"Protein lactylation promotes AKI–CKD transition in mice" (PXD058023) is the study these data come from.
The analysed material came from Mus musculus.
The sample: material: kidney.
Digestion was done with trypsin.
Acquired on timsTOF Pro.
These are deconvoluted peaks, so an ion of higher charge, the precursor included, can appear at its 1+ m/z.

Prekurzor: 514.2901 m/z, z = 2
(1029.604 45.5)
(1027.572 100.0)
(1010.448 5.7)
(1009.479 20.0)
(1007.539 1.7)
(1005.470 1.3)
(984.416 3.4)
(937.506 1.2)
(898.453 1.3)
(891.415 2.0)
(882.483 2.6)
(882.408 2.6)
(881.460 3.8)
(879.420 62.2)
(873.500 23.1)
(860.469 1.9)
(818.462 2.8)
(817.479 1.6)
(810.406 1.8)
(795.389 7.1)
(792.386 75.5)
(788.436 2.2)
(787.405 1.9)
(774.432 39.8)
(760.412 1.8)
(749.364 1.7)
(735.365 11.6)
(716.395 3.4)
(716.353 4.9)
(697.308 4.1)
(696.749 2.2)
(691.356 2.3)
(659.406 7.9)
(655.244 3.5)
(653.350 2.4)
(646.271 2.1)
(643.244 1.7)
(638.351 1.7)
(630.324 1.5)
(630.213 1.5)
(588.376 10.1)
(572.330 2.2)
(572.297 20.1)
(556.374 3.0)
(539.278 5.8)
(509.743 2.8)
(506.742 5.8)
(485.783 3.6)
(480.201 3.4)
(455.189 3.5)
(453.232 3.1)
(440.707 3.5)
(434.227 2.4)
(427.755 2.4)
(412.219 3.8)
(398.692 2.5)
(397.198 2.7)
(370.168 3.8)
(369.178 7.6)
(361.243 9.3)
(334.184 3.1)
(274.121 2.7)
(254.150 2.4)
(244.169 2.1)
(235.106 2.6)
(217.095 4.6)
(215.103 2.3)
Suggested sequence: GPVDAVQK(+86.04)K
Probability correct: 0.65
Competing matches: GPVDAVQKK(+86.04) 0.25
Peak annotations for the leading candidate:
361.243  y2
588.376  y4
659.406  y5
774.432  y6
873.500  y7
485.783  y8 2+
254.150  b3
369.178  b4
539.278  b6
881.460  b8
1027.572  parent